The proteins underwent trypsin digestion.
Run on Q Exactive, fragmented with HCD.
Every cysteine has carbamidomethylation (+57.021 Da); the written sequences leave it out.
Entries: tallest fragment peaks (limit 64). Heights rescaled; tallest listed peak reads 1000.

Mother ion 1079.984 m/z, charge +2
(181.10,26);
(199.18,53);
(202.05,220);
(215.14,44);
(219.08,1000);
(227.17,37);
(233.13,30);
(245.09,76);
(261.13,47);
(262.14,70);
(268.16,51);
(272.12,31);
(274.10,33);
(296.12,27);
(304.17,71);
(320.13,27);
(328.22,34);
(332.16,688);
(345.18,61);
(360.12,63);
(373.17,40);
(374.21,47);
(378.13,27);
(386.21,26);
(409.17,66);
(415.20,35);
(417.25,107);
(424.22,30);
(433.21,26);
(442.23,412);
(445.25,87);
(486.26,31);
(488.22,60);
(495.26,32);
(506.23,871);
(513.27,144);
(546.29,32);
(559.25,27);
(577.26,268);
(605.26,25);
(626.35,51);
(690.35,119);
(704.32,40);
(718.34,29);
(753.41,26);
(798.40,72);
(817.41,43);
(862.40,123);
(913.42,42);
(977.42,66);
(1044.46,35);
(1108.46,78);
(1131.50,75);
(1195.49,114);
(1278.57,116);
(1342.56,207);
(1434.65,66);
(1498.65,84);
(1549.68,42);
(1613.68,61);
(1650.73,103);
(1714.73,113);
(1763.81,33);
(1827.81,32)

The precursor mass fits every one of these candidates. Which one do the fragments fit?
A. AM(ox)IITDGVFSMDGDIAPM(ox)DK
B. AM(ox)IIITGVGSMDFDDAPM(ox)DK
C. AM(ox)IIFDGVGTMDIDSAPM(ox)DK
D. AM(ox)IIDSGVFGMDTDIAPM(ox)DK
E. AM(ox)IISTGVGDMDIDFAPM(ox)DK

Answer: A, AM(ox)IITDGVFSMDGDIAPM(ox)DK. For the b and y ions, the match counts are 21 for A, 10 for B, 10 for C, 13 for D and 11 for E.

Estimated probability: 99%
Marked peaks: 219.08 is b2; 506.23 is y4; 332.16 is b3; 442.23 is y4-CH4SO; 577.26 is y5; 1342.56 is y12; 513.27 is y5-CH4SO; 862.40 is y8; 690.35 is y6; 1278.57 is y12-CH4SO; 1195.49 is y11; 1714.73 is y16; 417.25 is a4; 1650.73 is y16-CH4SO; 445.25 is b4; 1498.65 is y14; 1108.46 is y10; 245.09 is internal PM(ox); 1131.50 is y11-CH4SO; 798.40 is y8-CH4SO; 304.17 is a3; 262.14 is y2; 1434.65 is y14-CH4SO; 409.17 is y3; 977.42 is y9; 360.12 is internal PM(ox)D; 345.18 is y3-CH4SO; 1613.68 is y15; 488.22 is y4-H2O; 199.18 is internal II-CO; 268.16 is b3-CH4SO; 626.35 is y6-CH4SO; 261.13 is internal M(ox)I; 374.21 is internal M(ox)II; 215.14 is internal IT; 817.41 is b8; 1549.68 is y15-CH4SO; 913.42 is y9-CH4SO; 373.17 is internal TDGV; 227.17 is internal II; 1044.46 is y19++; 328.22 is internal IIT; 274.10 is internal TDG; 1763.81 is y17-CH4SO; 546.29 is b5; 1827.81 is y17; 272.12 is internal DGV; 233.13 is internal M(ox)I-CO; 718.34 is b7; 559.25 is y5-H2O; 753.41 is b8-CH4SO